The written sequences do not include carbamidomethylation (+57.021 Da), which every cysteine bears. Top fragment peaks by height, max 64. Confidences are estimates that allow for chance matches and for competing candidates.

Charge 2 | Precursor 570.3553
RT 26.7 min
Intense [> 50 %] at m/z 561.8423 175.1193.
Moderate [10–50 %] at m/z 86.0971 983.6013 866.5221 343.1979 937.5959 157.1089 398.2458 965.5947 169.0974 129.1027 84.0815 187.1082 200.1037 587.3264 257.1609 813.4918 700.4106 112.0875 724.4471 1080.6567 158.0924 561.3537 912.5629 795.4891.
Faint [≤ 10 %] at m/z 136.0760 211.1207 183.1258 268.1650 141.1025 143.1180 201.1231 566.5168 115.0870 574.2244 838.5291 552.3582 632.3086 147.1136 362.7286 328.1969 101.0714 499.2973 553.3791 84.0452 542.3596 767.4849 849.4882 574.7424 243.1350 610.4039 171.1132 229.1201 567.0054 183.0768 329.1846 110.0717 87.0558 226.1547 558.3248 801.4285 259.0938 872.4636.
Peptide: RAVLLGNAAVR (firm, 99%)
Chemical formula: C49H90N18O13; Mass error: +2.3 ppm; Bond coverage: 10 of 10
Interpreted peaks:
| m/z | ion |
|---|---|
| 86.0971 | imm. L/I |
| 87.0558 | imm. N |
| 112.0875 | imm. R-NH3 |
| 143.1180 | int(AV-CO) |
| 157.1089 | y1-H2O |
| 158.0924 | y1-NH3 |
| 171.1132 | int(AV) |
| 175.1193 | y1 |
| 211.1207 | b2-NH3 |
| 257.1609 | y2-NH3 |
| 328.1969 | y3-NH3 |
| 362.7286 | b7^2 |
| 398.2458 | b8^2 |
| 553.3791 | b5 |
| 561.3537 | p-H2O^2 |
| 561.8423 | p-NH3^2 |
| 587.3264 | y6 |
| 610.4039 | b6 |
| 700.4106 | y7 |
| 724.4471 | b7 |
| 767.4849 | a8 |
| 795.4891 | b8 |
| 813.4918 | y8 |
| 838.5291 | a9 |
| 849.4882 | b9-NH3 |
| 866.5221 | b9 |
| 912.5629 | y9 |
| 937.5959 | a10 |
| 965.5947 | b10 |
| 983.6013 | y10 |

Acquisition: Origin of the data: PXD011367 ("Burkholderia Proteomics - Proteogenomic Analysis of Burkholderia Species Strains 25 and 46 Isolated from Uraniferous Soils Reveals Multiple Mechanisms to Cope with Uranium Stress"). Sampled organism(s): Burkholderia sp. H5.7(2011). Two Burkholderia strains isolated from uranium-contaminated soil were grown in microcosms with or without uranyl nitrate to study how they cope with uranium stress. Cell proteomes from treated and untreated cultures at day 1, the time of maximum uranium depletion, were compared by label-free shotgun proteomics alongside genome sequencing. Experimental condition: strain: SRS-46; genome: SAMN08567954; material: cells; treatment: untreated (no uranium); dose: 0 µM uranium; time: 1 day; medium: 4 M medium with 0.04% yeast extract. Digestion enzyme: trypsin. Instrument = Q Exactive.